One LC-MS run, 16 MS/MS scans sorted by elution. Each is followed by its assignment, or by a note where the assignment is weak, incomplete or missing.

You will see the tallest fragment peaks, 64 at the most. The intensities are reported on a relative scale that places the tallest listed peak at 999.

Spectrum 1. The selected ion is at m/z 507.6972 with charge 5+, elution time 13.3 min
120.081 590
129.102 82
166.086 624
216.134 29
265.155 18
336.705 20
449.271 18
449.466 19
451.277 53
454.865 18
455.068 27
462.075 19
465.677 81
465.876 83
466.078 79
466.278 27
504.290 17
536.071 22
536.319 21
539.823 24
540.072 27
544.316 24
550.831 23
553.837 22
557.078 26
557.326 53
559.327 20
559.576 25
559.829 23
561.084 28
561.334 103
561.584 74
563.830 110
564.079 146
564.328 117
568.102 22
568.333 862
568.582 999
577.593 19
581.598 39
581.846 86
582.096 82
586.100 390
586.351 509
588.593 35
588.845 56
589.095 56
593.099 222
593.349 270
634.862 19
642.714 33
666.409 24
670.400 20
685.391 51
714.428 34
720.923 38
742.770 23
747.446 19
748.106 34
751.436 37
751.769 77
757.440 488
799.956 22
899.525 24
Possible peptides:
  [+42.0106]-SSKKAKTKTTKKRPQRATSNVF (confidence 60%)
  other (confidence 40%)
Peak identities: 166.086 y1; 265.155 y2; 336.705 b6²⁺; 451.277 b8²⁺; 757.440 b20³⁺; 504.290 parent-NH3⁵⁺; 120.081 imm F

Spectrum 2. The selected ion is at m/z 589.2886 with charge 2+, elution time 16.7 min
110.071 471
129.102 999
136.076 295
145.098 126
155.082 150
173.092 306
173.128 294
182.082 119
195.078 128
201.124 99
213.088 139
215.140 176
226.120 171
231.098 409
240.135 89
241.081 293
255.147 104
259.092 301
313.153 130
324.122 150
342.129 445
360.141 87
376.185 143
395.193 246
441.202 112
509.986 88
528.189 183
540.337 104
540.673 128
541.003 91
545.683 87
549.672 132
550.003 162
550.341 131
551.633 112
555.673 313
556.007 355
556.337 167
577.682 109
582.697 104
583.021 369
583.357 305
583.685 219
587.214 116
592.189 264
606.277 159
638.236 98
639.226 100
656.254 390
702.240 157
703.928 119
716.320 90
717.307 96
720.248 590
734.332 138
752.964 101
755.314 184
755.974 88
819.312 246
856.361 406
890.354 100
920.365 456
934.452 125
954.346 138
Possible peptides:
  ATASLQTEKDN (confidence 90%)
Precursor mass error: +0.3 ppm
Backbone bonds with an ion: 5 of 10
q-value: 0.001
Peak identities: 376.185 y3; 606.277 y5; 734.332 y6; 934.452 y8; 173.092 b2; 716.320 y6-H2O; 717.307 y6-NH3; 155.082 b2-H2O; 226.120 b3-H2O; 313.153 b4-H2O; 145.098 a2

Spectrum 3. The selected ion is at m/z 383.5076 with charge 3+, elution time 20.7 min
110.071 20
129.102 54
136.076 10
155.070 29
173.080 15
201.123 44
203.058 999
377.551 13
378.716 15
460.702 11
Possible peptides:
  DLMAHM[+15.9949]ASKE (confidence 30%)
  DLM[+15.9949]AHMASKE (confidence 30%)
  other (confidence 40%)
Peak identities under the best match: 460.702 y8²⁺; 201.123 a2; 110.071 imm H

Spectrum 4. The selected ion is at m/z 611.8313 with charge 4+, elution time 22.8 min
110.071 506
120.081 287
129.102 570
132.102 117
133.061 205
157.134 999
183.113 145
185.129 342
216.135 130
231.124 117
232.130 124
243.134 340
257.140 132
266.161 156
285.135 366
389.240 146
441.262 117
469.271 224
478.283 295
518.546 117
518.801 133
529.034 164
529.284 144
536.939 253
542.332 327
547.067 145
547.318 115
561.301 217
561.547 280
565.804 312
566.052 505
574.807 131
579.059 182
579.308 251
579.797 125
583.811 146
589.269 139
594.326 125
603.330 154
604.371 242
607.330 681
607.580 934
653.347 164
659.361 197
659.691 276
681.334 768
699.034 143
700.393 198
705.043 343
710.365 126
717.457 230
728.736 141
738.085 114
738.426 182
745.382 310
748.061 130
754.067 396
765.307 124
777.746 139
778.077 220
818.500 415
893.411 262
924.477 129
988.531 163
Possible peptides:
  AIFHKYSGREGDKHTLSKKEL (confidence 99%)
Precursor mass error: -0.4 ppm
Backbone bonds with an ion: 11 of 20
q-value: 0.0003
Peak identities: 132.102 y1; 389.240 y3; 604.371 y5; 717.457 y6; 818.500 y7; 478.283 y8²⁺; 542.332 y9²⁺; 924.477 y16²⁺; 988.531 y17²⁺; 659.361 y17³⁺; 705.043 y18³⁺; 529.034 y18⁴⁺; 754.067 y19³⁺; 565.804 y19⁴⁺; 185.129 b2; 681.334 b12²⁺; 745.382 b13²⁺; 243.134 y2-H2O; 157.134 a2; 607.330 parent-H2O⁴⁺; 607.580 parent-NH3⁴⁺; 216.135 int SK; 257.140 int FH-CO; 266.161 int HK; 285.135 int FH; 110.071 imm H; 120.081 imm F; 529.284 y18⁴⁺ M+1; 566.052 y19⁴⁺ M+1; 659.691 y17³⁺ M+1

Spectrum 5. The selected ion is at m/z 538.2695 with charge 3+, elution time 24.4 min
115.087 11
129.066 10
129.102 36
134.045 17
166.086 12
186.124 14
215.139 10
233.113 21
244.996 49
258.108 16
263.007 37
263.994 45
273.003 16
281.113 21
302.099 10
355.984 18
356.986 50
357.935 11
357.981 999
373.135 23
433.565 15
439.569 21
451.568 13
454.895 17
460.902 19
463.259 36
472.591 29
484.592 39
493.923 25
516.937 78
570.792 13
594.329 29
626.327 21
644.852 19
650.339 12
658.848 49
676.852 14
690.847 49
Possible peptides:
  AAVFRGRMSM[+15.9949]KEVD (confidence 30%)
  AAVFRGRM[+15.9949]SMKEVD (confidence 30%)
  other (confidence 40%)
Peak identities under the best match: 134.045 y1; 233.113 y2; 626.327 b11²⁺; 690.847 b12²⁺; 115.087 a2; 516.937 parent-CH4SO³⁺

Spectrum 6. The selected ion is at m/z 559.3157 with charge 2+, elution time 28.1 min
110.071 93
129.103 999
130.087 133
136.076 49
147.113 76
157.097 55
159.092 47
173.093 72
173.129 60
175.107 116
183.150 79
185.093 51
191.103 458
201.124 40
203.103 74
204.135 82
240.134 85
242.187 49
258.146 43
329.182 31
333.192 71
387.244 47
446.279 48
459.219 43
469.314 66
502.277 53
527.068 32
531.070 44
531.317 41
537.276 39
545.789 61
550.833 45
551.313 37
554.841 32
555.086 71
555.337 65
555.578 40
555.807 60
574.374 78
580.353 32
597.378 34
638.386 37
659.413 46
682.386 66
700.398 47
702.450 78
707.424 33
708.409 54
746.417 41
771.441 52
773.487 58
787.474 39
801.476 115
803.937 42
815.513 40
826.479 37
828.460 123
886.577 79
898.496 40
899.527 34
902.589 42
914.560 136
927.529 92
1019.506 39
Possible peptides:
  TTQQKLAGVTA (confidence 99%)
Precursor mass error: +2.6 ppm
Backbone bonds with an ion: 8 of 10
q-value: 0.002
Peak identities: 191.103 y2; 531.317 y6; 659.413 y7; 787.474 y8; 203.103 b2; 459.219 b4; 700.398 b6; 771.441 b7; 828.460 b8; 927.529 b9; 173.093 y2-H2O; 329.182 y4-H2O; 898.496 y9-NH3; 185.093 b2-H2O; 682.386 b6-H2O; 175.107 a2; 240.134 int GVT-H2O; 258.146 int GVT

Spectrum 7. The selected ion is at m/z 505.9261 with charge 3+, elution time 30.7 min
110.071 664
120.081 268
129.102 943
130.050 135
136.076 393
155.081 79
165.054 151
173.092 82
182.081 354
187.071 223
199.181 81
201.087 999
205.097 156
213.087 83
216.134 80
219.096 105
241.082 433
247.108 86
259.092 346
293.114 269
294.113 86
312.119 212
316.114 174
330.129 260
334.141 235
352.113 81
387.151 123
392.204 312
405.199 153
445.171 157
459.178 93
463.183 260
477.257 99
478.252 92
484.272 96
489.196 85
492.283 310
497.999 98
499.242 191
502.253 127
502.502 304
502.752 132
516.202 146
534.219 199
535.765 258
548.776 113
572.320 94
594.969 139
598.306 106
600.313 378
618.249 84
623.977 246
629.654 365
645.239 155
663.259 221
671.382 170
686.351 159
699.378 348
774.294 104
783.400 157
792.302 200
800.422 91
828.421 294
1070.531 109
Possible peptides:
  SKMVPTSDKGRFY (confidence 80%)
  other (confidence 20%)
Peak identities: 182.081 y1; 1070.531 y9; 535.765 y9²⁺; 216.134 b2; 120.081 imm F; 136.076 imm Y

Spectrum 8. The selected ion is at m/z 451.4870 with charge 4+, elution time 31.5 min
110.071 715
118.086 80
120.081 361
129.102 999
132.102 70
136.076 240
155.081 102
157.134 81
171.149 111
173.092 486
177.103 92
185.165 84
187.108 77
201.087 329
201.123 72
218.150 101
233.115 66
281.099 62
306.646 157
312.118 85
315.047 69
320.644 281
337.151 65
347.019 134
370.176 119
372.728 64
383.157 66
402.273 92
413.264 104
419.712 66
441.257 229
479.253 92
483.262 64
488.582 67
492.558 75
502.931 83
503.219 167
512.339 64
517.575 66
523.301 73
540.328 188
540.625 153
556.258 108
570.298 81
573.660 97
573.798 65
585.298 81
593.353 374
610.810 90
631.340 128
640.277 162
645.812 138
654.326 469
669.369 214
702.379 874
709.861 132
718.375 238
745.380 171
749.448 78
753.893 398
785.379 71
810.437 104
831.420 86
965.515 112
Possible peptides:
  RGDSSHVVSEGVPRIHA (confidence 99%)
Precursor mass error: +0.3 ppm
Backbone bonds with an ion: 9 of 16
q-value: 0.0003
Peak identities: 593.353 y5; 749.448 y7; 965.515 y9; 483.262 y9²⁺; 503.219 b5; 640.277 b6; 320.644 b6²⁺; 370.176 b7²⁺; 419.712 b8²⁺; 556.258 b11²⁺; 654.326 b13²⁺; 488.582 b14³⁺; 645.812 b13-NH3²⁺; 110.071 imm H

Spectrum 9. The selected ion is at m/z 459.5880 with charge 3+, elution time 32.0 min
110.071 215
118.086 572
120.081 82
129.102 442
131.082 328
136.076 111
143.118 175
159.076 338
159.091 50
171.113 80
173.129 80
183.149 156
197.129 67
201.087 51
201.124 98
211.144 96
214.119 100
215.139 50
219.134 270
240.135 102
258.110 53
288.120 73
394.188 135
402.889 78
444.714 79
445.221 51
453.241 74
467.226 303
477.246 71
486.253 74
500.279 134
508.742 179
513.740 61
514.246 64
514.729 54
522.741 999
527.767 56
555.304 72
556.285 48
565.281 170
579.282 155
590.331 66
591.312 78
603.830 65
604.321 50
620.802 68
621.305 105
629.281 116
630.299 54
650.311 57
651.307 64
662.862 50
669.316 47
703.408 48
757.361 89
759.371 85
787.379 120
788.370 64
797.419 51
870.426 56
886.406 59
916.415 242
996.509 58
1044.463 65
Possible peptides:
  AVPIAQKSEPHSL (confidence 99%)
Precursor mass error: -2.8 ppm
Backbone bonds with an ion: 7 of 12
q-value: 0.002
Peak identities: 219.134 y2; 453.241 y4; 669.316 y6; 797.419 y7; 996.509 y9; 555.304 y10²⁺; 603.830 y11²⁺; 402.889 y11³⁺; 171.113 b2; 201.124 y2-H2O; 651.307 y6-H2O; 143.118 a2; 110.071 imm H

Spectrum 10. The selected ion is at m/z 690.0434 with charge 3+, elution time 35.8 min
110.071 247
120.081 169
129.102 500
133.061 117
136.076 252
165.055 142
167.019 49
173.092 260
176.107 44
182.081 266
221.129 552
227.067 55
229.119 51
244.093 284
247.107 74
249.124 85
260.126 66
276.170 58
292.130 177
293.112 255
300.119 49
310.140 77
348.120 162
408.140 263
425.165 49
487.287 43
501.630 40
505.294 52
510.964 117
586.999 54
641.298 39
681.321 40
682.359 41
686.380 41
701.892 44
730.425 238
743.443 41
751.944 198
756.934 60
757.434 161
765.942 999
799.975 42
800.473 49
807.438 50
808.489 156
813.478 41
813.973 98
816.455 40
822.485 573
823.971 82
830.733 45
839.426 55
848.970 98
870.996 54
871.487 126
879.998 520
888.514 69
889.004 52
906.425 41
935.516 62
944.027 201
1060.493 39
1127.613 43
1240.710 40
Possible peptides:
  KFKTGVKRAEISNAIDQY (confidence 90%)
Precursor mass error: -1.4 ppm
Backbone bonds with an ion: 6 of 17
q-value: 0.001
Peak identities: 182.081 y1; 310.140 y2; 425.165 y3; 276.170 b2; 730.425 b13²⁺; 765.942 b14²⁺; 822.485 b15²⁺; 879.998 b16²⁺; 944.027 b17²⁺; 292.130 y2-H2O; 293.112 y2-NH3; 408.140 y3-NH3; 906.425 y8-NH3; 756.934 b14-H2O²⁺; 757.434 b14-NH3²⁺; 813.478 b15-H2O²⁺; 813.973 b15-NH3²⁺; 870.996 b16-H2O²⁺; 871.487 b16-NH3²⁺; 935.516 b17-NH3²⁺; 229.119 int ID; 244.093 int DQ; 120.081 imm F; 136.076 imm Y

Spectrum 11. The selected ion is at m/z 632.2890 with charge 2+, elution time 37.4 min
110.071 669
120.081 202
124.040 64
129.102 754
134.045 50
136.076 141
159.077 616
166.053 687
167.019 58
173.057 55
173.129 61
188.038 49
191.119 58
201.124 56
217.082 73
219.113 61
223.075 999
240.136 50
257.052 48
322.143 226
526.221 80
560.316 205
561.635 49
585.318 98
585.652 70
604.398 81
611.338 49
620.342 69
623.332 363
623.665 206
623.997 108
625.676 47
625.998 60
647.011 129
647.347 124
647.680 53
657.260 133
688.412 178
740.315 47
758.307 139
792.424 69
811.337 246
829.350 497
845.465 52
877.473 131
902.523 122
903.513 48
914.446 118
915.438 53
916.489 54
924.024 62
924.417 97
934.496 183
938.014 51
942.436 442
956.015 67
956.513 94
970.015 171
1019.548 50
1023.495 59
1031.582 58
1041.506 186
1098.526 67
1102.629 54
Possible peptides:
  GTETHMTAIVGM[+15.9949] (confidence 99%)
Precursor mass error: -0.0 ppm
Backbone bonds with an ion: 8 of 11
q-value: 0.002
Peak identities: 166.053 y1; 223.075 y2; 322.143 y3; 159.077 b2; 526.221 b5; 657.260 b6; 758.307 b7; 829.350 b8; 942.436 b9; 1041.506 b10; 1098.526 b11; 811.337 b8-H2O; 924.417 b9-H2O; 1023.495 b10-H2O; 914.446 a9; 110.071 imm H

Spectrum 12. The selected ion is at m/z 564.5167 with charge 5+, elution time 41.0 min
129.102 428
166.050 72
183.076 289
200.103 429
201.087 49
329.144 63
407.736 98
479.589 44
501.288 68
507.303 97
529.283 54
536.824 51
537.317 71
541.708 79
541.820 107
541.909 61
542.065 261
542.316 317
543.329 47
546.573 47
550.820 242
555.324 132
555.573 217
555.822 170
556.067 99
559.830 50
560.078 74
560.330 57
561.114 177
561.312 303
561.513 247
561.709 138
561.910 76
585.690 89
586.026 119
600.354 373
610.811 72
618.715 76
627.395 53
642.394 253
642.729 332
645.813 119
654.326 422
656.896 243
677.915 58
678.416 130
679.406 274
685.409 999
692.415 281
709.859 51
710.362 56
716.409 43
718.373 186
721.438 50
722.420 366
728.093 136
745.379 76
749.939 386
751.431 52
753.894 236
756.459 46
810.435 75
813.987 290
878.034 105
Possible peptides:
  RYQLQRGVVVLAKSYNEQRIRQN (confidence 90%)
Precursor mass error: -0.1 ppm
Backbone bonds with an ion: 10 of 22
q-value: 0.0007
Peak identities: 407.736 y6²⁺; 529.283 y8²⁺; 610.811 y9²⁺; 654.326 y10²⁺; 718.373 y11²⁺; 753.894 y12²⁺; 810.435 y13²⁺; 561.312 b4; 501.288 b8²⁺; 550.820 b9²⁺; 600.354 b10²⁺; 656.896 b11²⁺; 692.415 b12²⁺; 756.459 b13²⁺; 645.813 y10-NH3²⁺; 709.859 y11-NH3²⁺; 745.379 y12-NH3²⁺; 541.820 b9-H2O²⁺; 561.114 parent-NH3⁵⁺; 710.362 y11-NH3²⁺ M+1

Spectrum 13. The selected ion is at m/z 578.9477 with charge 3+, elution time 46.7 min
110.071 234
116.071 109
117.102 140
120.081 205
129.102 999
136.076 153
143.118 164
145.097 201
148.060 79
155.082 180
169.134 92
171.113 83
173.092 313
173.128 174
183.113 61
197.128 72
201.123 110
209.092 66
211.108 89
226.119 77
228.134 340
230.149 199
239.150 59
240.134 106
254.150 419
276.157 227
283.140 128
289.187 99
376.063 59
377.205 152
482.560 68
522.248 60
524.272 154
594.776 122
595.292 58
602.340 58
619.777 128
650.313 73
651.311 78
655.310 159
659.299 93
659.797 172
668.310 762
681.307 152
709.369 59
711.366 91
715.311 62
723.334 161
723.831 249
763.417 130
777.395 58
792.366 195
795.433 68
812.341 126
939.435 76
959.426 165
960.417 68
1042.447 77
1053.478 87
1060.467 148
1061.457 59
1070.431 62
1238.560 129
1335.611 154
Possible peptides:
  ATVQPGQNFHMFTKE (confidence 99%)
Precursor mass error: +1.0 ppm
Backbone bonds with an ion: 11 of 14
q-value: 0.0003
Peak identities: 148.060 y1; 276.157 y2; 377.205 y3; 524.272 y4; 655.310 y5; 792.366 y6; 939.435 y7; 1053.478 y8; 1238.560 y10; 619.777 y10²⁺; 1335.611 y11; 668.310 y11²⁺; 173.092 b2; 659.299 y11-H2O²⁺; 659.797 y11-NH3²⁺; 723.334 y12-H2O²⁺; 723.831 y12-NH3²⁺; 155.082 b2-H2O; 254.150 b3-H2O; 145.097 a2; 173.128 int TV-CO; 183.113 int TV-H2O; 201.123 int TV; 226.119 int QP; 228.134 int VQ; 230.149 int TK; 283.140 int QPG; 681.307 int PGQNFH; 110.071 imm H; 120.081 imm F

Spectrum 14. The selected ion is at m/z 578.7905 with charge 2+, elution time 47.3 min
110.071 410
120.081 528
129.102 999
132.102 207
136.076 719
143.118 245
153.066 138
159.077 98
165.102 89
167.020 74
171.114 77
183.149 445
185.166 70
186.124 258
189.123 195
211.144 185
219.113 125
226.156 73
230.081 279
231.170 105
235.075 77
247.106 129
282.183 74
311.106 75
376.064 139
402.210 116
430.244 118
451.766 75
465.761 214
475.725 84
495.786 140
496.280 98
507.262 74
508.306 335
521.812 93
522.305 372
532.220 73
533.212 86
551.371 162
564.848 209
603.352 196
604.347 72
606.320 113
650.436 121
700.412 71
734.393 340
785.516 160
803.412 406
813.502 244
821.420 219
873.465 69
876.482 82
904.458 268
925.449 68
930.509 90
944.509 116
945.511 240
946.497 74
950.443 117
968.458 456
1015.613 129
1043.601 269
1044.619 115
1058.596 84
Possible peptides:
  KPYTLMSM[+15.9949]VA (confidence 99%)
Precursor mass error: -0.3 ppm
Backbone bonds with an ion: 5 of 9
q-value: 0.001
Peak identities: 189.123 y2; 226.156 b2; 603.352 b5; 734.393 b6; 821.420 b7; 968.458 b8; 171.114 y2-H2O; 803.412 b7-H2O; 402.210 b7-H2O²⁺; 904.458 b8-CH4SO; 950.443 b8-H2O; 475.725 b8-H2O²⁺; 136.076 imm Y

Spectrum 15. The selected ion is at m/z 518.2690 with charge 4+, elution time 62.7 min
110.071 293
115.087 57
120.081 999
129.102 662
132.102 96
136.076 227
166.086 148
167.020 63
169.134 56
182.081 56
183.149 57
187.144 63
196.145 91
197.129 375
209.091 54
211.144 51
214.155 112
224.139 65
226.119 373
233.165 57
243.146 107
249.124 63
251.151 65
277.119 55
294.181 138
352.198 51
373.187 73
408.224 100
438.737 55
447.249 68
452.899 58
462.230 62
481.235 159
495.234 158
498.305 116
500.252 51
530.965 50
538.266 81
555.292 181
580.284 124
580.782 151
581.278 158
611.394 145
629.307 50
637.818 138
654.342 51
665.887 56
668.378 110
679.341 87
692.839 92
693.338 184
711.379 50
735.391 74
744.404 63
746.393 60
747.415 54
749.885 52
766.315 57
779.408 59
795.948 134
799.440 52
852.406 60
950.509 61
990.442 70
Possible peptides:
  QLFESHAGHLGPQLFNKF (confidence 90%)
Precursor mass error: -0.7 ppm
Backbone bonds with an ion: 8 of 17
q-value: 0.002
Peak identities: 166.086 y1; 294.181 y2; 408.224 y3; 555.292 y4; 668.378 y5; 447.249 y7²⁺; 950.509 y8; 637.818 b12²⁺; 538.266 y4-NH3; 779.408 y6-NH3; 438.737 y7-NH3²⁺; 224.139 b2-H2O; 500.252 b4-H2O; 852.406 b8-H2O; 990.442 b9-NH3; 495.234 b9-H2O²⁺; 580.284 b11-H2O²⁺; 580.782 b11-NH3²⁺; 629.307 b12-NH3²⁺; 692.839 b13-H2O²⁺; 693.338 b13-NH3²⁺; 214.155 a2; 226.119 int PQ; 243.146 int NK; 249.124 int FE-CO; 251.151 int HL; 277.119 int FE; 110.071 imm H; 120.081 imm F; 581.278 b11-NH3²⁺ M+1

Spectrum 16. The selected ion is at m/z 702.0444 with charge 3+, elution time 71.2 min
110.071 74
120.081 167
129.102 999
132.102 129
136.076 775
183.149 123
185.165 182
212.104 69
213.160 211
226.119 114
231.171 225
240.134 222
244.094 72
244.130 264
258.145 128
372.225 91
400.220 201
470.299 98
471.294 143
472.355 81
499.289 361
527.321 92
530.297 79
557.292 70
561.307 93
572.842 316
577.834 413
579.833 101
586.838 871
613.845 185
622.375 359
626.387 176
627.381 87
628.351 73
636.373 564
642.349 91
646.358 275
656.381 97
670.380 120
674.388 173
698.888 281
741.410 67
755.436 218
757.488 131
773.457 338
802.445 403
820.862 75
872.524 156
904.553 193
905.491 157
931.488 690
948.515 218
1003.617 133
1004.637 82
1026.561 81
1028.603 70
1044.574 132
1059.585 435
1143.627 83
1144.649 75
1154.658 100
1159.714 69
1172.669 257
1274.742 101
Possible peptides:
  PNIKRNDFQLIGIQDGYL (confidence 90%)
Precursor mass error: +0.0 ppm
Backbone bonds with an ion: 8 of 17
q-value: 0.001
Peak identities: 132.102 y1; 212.104 b2; 557.292 b9²⁺; 613.845 b10²⁺; 670.380 b11²⁺; 698.888 b12²⁺; 755.436 b13²⁺; 905.491 b16²⁺; 120.081 imm F; 136.076 imm Y
Likely also present: KDGVVFGVEKLVL/2 at m/z 701.92, with 231.171 y2; 244.130 b2; 400.220 b4; 499.289 b5; 646.358 b6; 757.488 y7; 802.445 b8; 904.553 y8; 931.488 b9; 1003.617 y9; 1059.585 b10; 1159.714 y11; 1172.669 b11; 1274.742 y12

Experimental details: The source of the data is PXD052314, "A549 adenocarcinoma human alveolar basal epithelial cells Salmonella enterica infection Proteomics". The study covers Escherichia coli and Homo sapiens. The experiment did not involve protease digestion of the sample. The peptide ions were fragmented by HCD; the mass spectrometer was Orbitrap Exploris 480.